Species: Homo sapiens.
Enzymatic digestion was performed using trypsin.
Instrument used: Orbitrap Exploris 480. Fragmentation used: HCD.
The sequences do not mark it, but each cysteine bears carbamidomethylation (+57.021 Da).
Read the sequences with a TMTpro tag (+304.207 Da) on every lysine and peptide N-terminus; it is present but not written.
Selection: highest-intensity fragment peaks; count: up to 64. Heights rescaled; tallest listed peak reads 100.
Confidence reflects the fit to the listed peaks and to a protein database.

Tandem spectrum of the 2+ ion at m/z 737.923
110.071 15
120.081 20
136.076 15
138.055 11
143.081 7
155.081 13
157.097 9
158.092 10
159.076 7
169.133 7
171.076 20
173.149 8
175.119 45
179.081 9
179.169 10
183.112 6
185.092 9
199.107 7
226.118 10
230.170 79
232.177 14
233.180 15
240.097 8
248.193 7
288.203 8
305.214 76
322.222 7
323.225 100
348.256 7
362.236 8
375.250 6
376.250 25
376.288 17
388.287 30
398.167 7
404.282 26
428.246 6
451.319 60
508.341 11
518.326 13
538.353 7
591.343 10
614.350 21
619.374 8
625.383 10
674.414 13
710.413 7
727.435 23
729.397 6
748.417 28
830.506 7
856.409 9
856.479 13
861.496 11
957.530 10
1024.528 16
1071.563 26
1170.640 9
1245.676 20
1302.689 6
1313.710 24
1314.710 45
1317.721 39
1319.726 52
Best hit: VNTELM(diox)K (prob. 0.90)
Bond coverage: 6 of 6 | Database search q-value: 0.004 | Protein's organism: Homo sapiens | Measured neutral mass: 1473.831 Da | Order taken from the database: none
Peak labels:
110.071 15 unknown
120.081 20 unknown
136.076 15 unknown
138.055 11 unknown
143.081 7 unknown
155.081 13 unknown
157.097 9 unknown
158.092 10 unknown
159.076 7 unknown
169.133 7 unknown
171.076 20 unknown
173.149 8 unknown
175.119 45 unknown
179.081 9 unknown
179.169 10 unknown
183.112 6 unknown
185.092 9 unknown
199.107 7 unknown
226.118 10 unknown
230.170 79 unknown
232.177 14 unknown
233.180 15 unknown
240.097 8 unknown
248.193 7 unknown
288.203 8 unknown
305.214 76 tag ion
322.222 7 unknown
323.225 100 unknown
348.256 7 unknown
362.236 8 unknown
375.250 6 unknown
376.250 25 unknown
376.288 17 a1
388.287 30 unknown
398.167 7 unknown
404.282 26 b1
428.246 6 unknown
451.319 60 y1
508.341 11 unknown
518.326 13 b2
538.353 7 unknown
591.343 10 unknown
614.350 21 y2
619.374 8 b3
625.383 10 unknown
674.414 13 unknown
710.413 7 y3-NH3
727.435 23 y3
729.397 6 unknown
748.417 28 b4
830.506 7 unknown
856.409 9 unknown
856.479 13 y4
861.496 11 b5
957.530 10 y5
1024.528 16 b6
1071.563 26 y6
1170.640 9 unknown
1245.676 20 unknown
1302.689 6 unknown
1313.710 24 unknown
1314.710 45 unknown
1317.721 39 unknown
1319.726 52 unknown